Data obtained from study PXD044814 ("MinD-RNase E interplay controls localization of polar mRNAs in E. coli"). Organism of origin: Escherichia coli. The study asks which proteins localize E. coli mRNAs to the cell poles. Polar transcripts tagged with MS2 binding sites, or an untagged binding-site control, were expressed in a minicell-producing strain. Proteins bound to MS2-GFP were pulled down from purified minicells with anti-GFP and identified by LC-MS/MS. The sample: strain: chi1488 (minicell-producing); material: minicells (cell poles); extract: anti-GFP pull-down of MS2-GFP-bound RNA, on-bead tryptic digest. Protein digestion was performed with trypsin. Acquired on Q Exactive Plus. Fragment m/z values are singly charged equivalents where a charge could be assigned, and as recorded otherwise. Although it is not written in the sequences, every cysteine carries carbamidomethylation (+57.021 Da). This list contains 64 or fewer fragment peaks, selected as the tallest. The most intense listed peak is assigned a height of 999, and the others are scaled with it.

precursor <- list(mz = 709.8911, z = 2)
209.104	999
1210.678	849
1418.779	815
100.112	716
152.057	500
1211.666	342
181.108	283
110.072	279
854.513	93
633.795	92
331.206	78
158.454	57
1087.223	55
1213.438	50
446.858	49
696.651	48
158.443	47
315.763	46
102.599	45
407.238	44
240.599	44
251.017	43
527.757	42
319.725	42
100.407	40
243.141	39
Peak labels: 331.206 is y3 | 854.513 is y8 | 1210.678 is y12 | 209.104 is b2 | 181.108 is a2 | 1418.779 is precursor | 110.072 is imm. H
Candidate: HAPTGTPVLVDGVR, 0.60